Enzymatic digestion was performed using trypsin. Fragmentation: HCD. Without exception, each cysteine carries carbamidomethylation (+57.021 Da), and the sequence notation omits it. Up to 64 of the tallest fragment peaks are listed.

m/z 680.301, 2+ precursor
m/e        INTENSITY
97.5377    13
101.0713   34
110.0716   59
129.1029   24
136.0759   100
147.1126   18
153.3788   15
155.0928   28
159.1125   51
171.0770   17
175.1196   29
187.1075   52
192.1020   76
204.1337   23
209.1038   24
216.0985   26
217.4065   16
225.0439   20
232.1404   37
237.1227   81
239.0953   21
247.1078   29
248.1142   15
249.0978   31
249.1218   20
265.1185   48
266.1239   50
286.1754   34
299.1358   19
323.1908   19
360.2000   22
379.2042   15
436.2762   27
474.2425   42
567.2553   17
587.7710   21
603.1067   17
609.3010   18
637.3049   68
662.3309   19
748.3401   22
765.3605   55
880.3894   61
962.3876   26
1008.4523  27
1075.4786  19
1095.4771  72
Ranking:
1) YTSQDQYNQGR (prob. 0.99)
Modified residues: none; Molecular formula: C56H82N18O22; Calculated monoisotopic mass: 1358.5851 Da; Matched intensity: 48%
Annotation:
* 101.0713 = imm Q
* 136.0759 = imm Y
* 175.1196 = y1
* 216.0985 = internal SQ
* 232.1404 = y2
* 237.1227 = a2
* 247.1078 = b2-H2O
* 265.1185 = b2
* 360.2000 = y3
* 474.2425 = y4
* 637.3049 = y5
* 748.3401 = y6-NH3
* 765.3605 = y6
* 880.3894 = y7
* 1008.4523 = y8
* 1095.4771 = y9